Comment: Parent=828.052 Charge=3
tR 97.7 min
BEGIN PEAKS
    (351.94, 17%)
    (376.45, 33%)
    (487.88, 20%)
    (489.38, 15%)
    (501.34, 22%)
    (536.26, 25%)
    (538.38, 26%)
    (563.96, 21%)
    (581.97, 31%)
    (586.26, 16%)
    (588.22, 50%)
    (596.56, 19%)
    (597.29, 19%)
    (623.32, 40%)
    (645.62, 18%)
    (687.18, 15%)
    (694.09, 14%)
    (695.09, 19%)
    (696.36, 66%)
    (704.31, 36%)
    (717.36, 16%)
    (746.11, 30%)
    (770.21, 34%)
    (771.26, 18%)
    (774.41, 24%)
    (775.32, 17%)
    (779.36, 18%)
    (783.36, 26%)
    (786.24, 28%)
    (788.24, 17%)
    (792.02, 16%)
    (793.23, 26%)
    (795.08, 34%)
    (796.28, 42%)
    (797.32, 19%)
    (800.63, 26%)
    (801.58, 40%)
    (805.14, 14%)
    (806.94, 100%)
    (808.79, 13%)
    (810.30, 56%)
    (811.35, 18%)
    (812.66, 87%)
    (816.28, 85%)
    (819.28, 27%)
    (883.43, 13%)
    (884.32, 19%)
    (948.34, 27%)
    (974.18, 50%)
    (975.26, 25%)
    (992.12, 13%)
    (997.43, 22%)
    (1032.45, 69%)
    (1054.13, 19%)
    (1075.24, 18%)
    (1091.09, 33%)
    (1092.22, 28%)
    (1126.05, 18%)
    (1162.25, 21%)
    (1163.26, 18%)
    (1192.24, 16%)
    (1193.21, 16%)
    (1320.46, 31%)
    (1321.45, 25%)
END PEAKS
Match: [TMT6plex]-GLWMDC[Carbamidomethyl]VTQSTGM[Oxidation]M[Oxidation]SC[Carbamidomethyl]K[TMT6plex]
Match confidence: confident
Mods: a TMT 6/10/11-plex tag on the N-terminus, carbamidomethylation on C6, oxidation on M13, oxidation on M14, carbamidomethylation on C16 and a TMT 6/10/11-plex tag on K17
Formula: C96[13C]8H170N24[15N]2O33S5
Calculated mass: 2481.1236 Da
Intensity explained: 35%
Cleavages seen: 12 of 16
Protein match: Claudin-7 (CLDN7, O95471)
Location: 49-65
Species: Homo sapiens
Observed mass: 2481.134 Da
Assignments:
536.26: y2
538.38: y7^2
581.97: y8^2
586.26: b3
596.56: b8^2
623.32: y3
645.62: y9^2
696.36: y10^2
704.31: b10^2
717.36: b4
746.11: y11^2 or b11-18^2
770.21: y4
771.26: y4 M+1
774.41: b12-18^2
783.36: b12^2
883.43: y13^2
974.18: y6 or b15^2
992.12: b6
1054.13: b16^2
1075.24: y7
1162.25: y8
1163.26: y8 M+1
1192.24: b8
1320.46: b9
1321.45: b9 M+1

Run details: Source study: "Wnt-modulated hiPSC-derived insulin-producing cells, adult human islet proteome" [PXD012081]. The biological material was derived from Homo sapiens. Protease used: trypsin. Instrument used: Orbitrap Fusion. Fragmentation used: CID. Fragment m/z values are accurate only to about 0.5.